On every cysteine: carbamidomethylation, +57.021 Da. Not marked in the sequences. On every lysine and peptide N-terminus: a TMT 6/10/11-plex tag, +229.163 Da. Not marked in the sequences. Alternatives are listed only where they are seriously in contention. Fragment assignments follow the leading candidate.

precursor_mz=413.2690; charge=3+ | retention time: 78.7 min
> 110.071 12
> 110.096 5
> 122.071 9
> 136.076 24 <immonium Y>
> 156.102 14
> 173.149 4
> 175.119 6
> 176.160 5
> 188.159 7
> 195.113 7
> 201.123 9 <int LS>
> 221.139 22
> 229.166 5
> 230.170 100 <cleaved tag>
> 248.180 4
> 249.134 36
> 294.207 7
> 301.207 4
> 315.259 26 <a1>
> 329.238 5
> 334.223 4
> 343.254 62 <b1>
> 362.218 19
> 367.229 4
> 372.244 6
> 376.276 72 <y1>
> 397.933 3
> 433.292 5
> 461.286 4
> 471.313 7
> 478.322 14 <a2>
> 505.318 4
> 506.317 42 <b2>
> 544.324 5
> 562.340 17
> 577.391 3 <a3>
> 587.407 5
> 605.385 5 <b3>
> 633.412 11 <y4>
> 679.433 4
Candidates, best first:
1. IYVGLSK | 0.90
PTMs: only the fixed ones | Error: +0.3 ppm | Explained intensity: 61% | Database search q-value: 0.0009 | Order not shown by the fragments: G4-S6

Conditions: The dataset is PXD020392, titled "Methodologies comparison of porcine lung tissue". Organism: Sus scrofa domesticus. Sample conditions: material: lung tissue; tmt mix: control and hydrogen sulfide inhalation lung samples; fraction: fraction 4. Proteins were cut into peptides with trypsin. Instrument: Orbitrap Fusion Lumos, HCD.